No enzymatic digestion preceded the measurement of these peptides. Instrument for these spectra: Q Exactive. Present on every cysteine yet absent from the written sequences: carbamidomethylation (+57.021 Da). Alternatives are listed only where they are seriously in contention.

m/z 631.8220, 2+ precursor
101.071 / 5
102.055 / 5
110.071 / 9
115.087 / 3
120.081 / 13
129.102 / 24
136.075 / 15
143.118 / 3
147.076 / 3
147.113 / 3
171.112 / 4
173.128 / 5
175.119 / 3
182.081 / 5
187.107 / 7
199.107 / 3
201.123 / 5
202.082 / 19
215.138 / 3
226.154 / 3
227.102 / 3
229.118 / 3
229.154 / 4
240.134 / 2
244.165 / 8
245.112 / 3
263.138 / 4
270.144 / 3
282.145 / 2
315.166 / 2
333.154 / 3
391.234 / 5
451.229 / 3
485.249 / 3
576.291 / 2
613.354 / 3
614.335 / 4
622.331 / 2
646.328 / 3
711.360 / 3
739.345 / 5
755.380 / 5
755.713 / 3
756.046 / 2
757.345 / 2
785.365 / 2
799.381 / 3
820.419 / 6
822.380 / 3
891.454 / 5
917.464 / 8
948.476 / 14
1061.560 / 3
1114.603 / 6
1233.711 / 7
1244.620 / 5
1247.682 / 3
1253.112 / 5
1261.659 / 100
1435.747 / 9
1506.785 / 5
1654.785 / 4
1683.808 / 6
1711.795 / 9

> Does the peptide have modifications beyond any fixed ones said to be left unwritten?
No, nothing to report.

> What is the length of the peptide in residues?
The peptide is 12 residues long.

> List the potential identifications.
SNLGADNSIFPK
Probability: 99%

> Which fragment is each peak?
147.113	y1+
244.165	y2+
391.234	y3+
820.419	y7+
891.454	y8+
948.476	y9+
1061.560	y10+
202.082	b2+
315.166	b3+
129.102	y1-H2O+
226.154	y2-H2O+
120.081	immonium F

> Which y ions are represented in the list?
y1, y2, y3, y7, y8, y9 and y10.